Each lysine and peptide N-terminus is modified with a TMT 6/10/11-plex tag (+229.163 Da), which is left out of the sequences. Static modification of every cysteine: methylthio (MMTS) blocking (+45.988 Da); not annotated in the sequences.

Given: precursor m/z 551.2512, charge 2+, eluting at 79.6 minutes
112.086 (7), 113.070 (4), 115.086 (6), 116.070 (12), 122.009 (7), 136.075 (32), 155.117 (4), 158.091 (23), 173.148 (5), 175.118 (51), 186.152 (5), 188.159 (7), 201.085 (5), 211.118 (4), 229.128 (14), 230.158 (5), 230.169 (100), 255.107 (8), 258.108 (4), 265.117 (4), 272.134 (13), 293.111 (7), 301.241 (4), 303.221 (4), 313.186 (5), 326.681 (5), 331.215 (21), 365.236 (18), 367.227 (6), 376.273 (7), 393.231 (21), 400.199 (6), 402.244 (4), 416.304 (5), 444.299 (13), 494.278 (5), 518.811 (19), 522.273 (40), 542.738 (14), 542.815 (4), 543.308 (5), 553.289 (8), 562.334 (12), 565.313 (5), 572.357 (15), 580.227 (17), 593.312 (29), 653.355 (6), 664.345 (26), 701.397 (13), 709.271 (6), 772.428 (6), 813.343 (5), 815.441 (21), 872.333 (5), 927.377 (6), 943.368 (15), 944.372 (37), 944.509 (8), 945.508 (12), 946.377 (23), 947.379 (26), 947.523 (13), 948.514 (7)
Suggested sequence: YEAACNR
Confidence in the match: 98%
PTMs: only the fixed ones
Formula: C42[13C]4H73N12[15N]O14S2
Precursor mass error: -6.1 ppm
Explained peaks: y(1) +R = 175.12, y(5) = 580.23, y(6) +E = 709.27, b(1) +Y = 393.23, b(2) +E = 522.27, b(3) +A = 593.31, b(4) +A = 664.35, b(5) +C = 813.34, b(6) +N = 927.38, y(1)-17 = 158.09, y(2)-17 = 272.13, a(1) = 365.24, a(2) = 494.28, a(3) = 565.31, precursor-17^2+ = 542.74, immonium R-17 = 112.09, immonium Y = 136.08, cleaved tag = 230.17

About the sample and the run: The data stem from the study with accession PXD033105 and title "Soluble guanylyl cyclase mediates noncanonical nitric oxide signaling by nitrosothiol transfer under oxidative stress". The study covers Mus musculus and Rattus norvegicus. Proteolysis was carried out with trypsin. Instrument = Q Exactive HF.